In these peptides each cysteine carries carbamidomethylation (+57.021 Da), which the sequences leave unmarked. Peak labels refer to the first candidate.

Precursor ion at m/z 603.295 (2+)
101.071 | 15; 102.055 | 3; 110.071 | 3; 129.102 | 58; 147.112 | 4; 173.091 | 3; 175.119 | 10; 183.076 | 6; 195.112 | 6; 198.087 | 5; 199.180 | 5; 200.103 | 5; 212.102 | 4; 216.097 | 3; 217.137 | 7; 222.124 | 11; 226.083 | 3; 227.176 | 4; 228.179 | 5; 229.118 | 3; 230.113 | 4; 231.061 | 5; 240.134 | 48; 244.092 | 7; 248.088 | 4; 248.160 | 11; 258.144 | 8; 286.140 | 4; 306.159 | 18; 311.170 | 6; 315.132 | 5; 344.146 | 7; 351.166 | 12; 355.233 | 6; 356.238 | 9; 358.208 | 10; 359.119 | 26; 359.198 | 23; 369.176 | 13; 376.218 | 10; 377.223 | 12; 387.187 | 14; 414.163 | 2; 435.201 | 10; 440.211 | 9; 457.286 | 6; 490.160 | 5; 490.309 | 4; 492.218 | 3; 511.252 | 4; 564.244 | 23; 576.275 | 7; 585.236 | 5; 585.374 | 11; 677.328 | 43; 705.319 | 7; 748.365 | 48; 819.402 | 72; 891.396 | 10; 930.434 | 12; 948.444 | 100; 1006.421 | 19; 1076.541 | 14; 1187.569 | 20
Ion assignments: 102.06 a1; 175.12 y1; 240.13 b2-18; 258.14 b2; 306.16 y2; 369.18 b3-18; 387.19 b3; 435.20 y3; 440.21 b4-18; 511.25 b5-18; 564.24 y4; 677.33 y5; 748.37 y6; 819.40 y7; 930.43 y8-18; 948.44 y8; 1076.54 y9
Proposed peptide: EKEAALEEMR
Chance of being right: 99%
Alternative assignments: none
Molecular formula: C49H84N14O19S | Monoisotopic mass: 1204.5758 Da | Explained intensity: 52% | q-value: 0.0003 | Precursor neutral mass: 1204.575 Da

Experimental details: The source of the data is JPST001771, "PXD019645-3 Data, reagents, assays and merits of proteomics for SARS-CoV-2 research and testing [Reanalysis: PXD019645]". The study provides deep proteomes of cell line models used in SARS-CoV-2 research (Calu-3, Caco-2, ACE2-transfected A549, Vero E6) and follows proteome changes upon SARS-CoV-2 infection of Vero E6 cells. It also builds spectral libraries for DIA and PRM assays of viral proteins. The sample: material: cells. Proteolytic enzyme: trypsin. The experiment used Orbitrap Fusion Lumos as its mass spectrometer.